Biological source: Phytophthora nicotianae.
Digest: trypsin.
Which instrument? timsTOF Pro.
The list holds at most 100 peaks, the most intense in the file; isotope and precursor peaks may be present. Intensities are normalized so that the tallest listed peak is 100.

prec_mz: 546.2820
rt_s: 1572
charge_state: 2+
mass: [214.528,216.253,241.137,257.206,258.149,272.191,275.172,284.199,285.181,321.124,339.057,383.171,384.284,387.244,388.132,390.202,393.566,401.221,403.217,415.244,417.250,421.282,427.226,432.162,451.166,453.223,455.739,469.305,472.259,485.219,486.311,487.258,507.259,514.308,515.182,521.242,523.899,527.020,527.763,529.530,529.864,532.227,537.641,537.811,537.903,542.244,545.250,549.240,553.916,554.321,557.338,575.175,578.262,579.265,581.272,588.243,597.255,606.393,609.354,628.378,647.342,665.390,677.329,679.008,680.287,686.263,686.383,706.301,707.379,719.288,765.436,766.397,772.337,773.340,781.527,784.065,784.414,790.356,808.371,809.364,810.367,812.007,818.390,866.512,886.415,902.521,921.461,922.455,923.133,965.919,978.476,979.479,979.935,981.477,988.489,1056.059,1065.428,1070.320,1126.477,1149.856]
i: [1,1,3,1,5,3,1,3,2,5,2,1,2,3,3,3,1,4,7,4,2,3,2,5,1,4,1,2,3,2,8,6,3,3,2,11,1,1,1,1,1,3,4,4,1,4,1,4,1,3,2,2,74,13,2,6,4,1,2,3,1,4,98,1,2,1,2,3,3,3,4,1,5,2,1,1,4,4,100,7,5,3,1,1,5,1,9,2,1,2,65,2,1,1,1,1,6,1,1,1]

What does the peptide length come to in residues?
It has 10 residues.

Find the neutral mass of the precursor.
It is 1090.549 Da, since (m/z − 1.00728) × 2 gives that value.

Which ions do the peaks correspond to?
  258.15 y2-NH3
  275.17 y2
  284.20 b3
  387.24 a4
  390.20 y3
  401.22 internal GIMV
  415.24 b4
  486.31 a5
  514.31 b5
  521.24 y4
  578.26 y5
  579.27 y5 isotope
  677.33 y6
  790.36 y7-H2O
  808.37 y7
  921.46 y8
  978.48 y9
  979.48 y9 isotope

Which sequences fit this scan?
LGIMVGMDQK
P(correct): 0.99

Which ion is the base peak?
m/z 808.371 represents y7, namely the last 7 residues (MVGMDQK), charge 1+.

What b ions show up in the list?
b3, b4 and b5.